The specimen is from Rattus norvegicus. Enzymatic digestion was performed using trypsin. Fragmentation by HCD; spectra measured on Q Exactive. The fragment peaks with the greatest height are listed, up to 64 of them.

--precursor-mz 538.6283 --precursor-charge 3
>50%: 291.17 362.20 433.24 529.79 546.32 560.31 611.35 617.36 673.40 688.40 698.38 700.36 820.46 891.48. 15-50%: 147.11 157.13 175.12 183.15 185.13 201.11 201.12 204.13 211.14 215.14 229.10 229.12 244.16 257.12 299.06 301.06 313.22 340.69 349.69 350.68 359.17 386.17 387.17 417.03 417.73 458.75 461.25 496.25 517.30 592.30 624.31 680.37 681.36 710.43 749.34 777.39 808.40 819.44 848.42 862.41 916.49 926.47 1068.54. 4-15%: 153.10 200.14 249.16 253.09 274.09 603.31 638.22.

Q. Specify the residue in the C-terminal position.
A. K, that is, lysine.

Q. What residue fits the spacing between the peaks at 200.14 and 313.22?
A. The spacing of 113.08 matches leucine or isoleucine (L/I), whose residue mass is 113.08.

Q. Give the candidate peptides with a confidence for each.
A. KALPSNSPMAALAASGK, very strong

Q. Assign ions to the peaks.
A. 147.11 -> y1, 157.13 -> internal AL-CO, 183.15 -> internal LP-CO, 185.13 -> internal AL, 200.14 -> b2, 201.11 -> internal PM-CO, 204.13 -> y2, 211.14 -> internal LP, 229.10 -> internal PM, 249.16 -> b5++, 291.17 -> y3, 313.22 -> b3, 340.69 -> b7-H2O++, 349.69 -> b7++, 362.20 -> y4, 386.17 -> internal PSNS, 387.17 -> internal SPMA, 433.24 -> y5, 458.75 -> y10++, 546.32 -> y6, 611.35 -> b6, 617.36 -> y7, 680.37 -> b7-H2O, 681.36 -> b7-NH3, 688.40 -> y8, 698.38 -> b7, 819.44 -> y9, 916.49 -> y10, 926.47 -> b9

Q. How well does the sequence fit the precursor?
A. The m/z calculates to 538.6275, so the error is +1.5 ppm.

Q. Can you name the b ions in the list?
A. b2, b3, b5, b6, b7 and b9.

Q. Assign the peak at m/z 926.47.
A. The annotation at m/z 926.47 is b9, which stands for the first 9 residues (KALPSNSPM), charge 1+.

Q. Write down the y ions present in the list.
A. y1, y2, y3, y4, y5, y6, y7, y8, y9 and y10.